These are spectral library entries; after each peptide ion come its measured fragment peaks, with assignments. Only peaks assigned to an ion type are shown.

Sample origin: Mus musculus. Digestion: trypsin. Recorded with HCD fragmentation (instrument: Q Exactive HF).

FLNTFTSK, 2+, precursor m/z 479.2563
* 120.081/100 = immonium F
* 129.102/25 = y1-H2O
* 130.086/17 = y1-NH3
* 147.113/26 = y1
* 216.098/6 = internal-NT
* 216.136/3 = y2-H2O
* 233.165/45 = a2
* 234.145/8 = y2
* 261.159/9 = b2
* 335.194/10 = y3
* 363.166/4 = internal-NTF
* 482.260/7 = y4
* 583.308/7 = y5
* 679.340/7 = y6-H2O
* 680.327/7 = y6-NH3
* 697.350/34 = y6
* 810.436/9 = y7
Confidence: 99%

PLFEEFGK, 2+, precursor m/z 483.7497
* 102.055/6 = immonium E
* 120.081/30 = immonium F
* 129.102/39 = y1-H2O
* 130.086/32 = y1-NH3
* 147.113/43 = y1
* 183.149/100 = a2
* 186.124/13 = y2-H2O
* 204.134/22 = y2
* 211.144/28 = b2
* 233.166/5 = internal-LF-CO
* 249.125/5 = internal-FE-CO
* 261.160/4 = internal-LF
* 277.118/15 = internal-FE
* 351.202/36 = y3
* 406.160/20 = internal-FEE
* 462.234/11 = y4-H2O
* 480.245/17 = y4
* 519.247/4 = internal-LFEE
* 609.286/17 = y5
* 616.297/4 = b5
* 756.354/69 = y6
* 869.439/40 = y7
Confidence: 99%